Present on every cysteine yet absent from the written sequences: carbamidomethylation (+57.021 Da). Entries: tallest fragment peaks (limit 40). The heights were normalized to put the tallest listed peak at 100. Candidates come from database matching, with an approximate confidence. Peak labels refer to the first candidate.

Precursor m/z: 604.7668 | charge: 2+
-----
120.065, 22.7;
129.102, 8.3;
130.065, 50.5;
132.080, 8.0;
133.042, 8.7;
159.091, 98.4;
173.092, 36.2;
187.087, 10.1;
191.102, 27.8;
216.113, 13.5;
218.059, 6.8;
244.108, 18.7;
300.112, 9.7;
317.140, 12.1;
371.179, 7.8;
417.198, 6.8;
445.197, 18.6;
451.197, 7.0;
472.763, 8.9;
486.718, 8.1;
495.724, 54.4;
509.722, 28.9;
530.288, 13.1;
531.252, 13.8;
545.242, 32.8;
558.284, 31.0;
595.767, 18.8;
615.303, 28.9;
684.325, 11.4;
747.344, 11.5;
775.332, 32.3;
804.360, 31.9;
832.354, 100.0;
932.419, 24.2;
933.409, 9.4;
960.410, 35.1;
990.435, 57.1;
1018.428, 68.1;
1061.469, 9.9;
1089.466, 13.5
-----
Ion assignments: y1 +T (120.065), y2 +A (191.102), b2 +CR (317.140), b3 +Q (445.197), b4 +L (558.284), b5 +G (615.303), b6 +C (775.332), b7 +G (832.354), b8 +W (1018.428), b8++ (509.722), b9 +A (1089.466), b9++ (545.242), y2-H2O (173.092), b2-NH3 (300.112), a1 (133.042), a3 (417.198), a4 (530.288), a7 (804.360), a8 (990.435), a9 (1061.469), prec-H2O++ (595.767), internal-GW-CO (216.113), internal-GC (218.059), internal-GW (244.108), imm(W) (159.091)
Top candidate: CRQLGCGWAT, probability 99%
Modified residues: only the fixed ones
Monoisotopic mass: 1207.5226 Da
Error: -3.0 ppm
Share of listed intensity explained: 74%
Taxon: Homo sapiens
Order not fixed by the main ion series: C1-R2

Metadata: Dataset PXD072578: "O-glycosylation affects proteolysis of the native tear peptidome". The sample material stems from Homo sapiens. Sample conditions: material: tear fluid; extract: endogenous peptides (10 kDa filtrate). No protease was added before measurement. How were the spectra acquired? On Orbitrap Eclipse, using HCD.